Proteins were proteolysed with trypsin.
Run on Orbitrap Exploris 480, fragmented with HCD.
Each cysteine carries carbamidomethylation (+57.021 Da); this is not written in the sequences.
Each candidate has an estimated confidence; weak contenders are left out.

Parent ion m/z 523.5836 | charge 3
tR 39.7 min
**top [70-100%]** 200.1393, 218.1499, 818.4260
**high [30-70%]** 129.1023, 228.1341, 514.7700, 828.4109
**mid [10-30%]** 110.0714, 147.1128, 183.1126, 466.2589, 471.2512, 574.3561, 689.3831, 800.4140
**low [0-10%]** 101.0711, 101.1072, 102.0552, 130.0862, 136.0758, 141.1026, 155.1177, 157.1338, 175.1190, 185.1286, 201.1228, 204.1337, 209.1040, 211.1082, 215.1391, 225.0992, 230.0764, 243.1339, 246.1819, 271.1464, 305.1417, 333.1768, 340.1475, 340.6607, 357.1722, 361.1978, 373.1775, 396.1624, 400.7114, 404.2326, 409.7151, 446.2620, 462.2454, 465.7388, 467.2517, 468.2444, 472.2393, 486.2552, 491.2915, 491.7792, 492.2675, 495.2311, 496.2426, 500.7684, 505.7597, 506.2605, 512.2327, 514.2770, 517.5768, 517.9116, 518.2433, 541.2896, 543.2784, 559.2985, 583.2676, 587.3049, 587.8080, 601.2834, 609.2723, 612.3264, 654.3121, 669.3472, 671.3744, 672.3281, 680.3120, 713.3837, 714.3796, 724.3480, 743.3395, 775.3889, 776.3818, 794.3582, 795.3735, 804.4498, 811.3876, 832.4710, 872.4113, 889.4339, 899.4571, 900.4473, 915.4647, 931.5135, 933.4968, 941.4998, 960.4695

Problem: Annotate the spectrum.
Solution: y1 = 147.1128; y3 = 404.2326; y4 = 541.2896; y4(2+) = 271.1464; y5 = 612.3264; y6 = 775.3889; y7 = 889.4339; y8 = 960.4695; b2 = 225.0992; b4 = 396.1624; b5 = 495.2311; b6 = 609.2723; b6(2+) = 305.1417; b7 = 680.3120; b7(2+) = 340.6607; b8 = 794.3582; b11(2+) = 583.2676; y1-H2O = 129.1023; y1-NH3 = 130.0862; y7-NH3 = 872.4113; prec-H2O(3+) = 517.5768; prec-NH3(3+) = 517.9116; imm. K = 101.1072; imm. H = 110.0714; imm. Y = 136.0758; prec-NH3(3+) M+1 = 518.2433

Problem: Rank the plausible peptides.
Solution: HSGNVNANYAHAWK (confidence 98%)
Probable second peptide in the scan: NLEDKLDAK (2+, m/z 523.28): y2 = 218.1499; b2 = 228.1341; y3 = 333.1768; y4 = 446.2620; y5 = 574.3561; y6 = 689.3831; b6 = 713.3837; y7 = 818.4260; b7 = 828.4109; y8 = 931.5135